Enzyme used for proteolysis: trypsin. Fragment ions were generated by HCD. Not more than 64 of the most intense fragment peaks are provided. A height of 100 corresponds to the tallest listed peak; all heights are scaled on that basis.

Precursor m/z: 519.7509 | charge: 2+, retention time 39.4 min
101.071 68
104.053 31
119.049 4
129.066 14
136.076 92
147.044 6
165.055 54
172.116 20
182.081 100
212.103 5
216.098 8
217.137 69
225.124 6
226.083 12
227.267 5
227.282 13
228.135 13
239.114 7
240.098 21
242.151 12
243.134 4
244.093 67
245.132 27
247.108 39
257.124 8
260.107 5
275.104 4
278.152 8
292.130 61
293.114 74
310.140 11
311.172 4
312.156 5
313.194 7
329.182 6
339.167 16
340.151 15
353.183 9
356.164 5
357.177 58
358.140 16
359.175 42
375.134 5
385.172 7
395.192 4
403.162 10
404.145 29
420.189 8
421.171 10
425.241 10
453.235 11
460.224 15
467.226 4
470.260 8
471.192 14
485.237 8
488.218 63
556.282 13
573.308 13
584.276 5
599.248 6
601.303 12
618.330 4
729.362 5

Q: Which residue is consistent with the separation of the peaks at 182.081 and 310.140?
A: The match is glutamine (Q): gap 128.059, residue mass 128.059.

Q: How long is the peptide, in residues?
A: 8 residues long.

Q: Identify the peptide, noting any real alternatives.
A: {"MLNELQQY": "99%"}

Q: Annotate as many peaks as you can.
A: [(101.071, "Imm-Q"), (104.053, "Imm-M"), (136.076, "Imm-Y"), (182.081, "y1"), (216.098, "internal-NE-CO"), (217.137, "a2"), (225.124, "internal-EL-H2O"), (226.083, "internal-NE-H2O"), (228.135, "internal-LN"), (242.151, "internal-LQ"), (243.134, "internal-EL"), (244.093, "internal-NE"), (245.132, "b2"), (257.124, "internal-QQ"), (292.130, "y2-H2O"), (293.114, "y2-NH3"), (310.140, "y2"), (339.167, "internal-LNE-H2O"), (357.177, "internal-LNE"), (359.175, "b3"), (420.189, "y3-H2O"), (421.171, "y3-NH3"), (460.224, "a4"), (470.260, "internal-LNEL"), (471.192, "b4-NH3"), (485.237, "internal-NELQ"), (488.218, "b4"), (573.308, "a5"), (584.276, "b5-NH3"), (601.303, "b5"), (729.362, "b6")]

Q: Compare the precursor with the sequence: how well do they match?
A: Compared with the calculated m/z (519.7499), the error amounts to +2.0 ppm.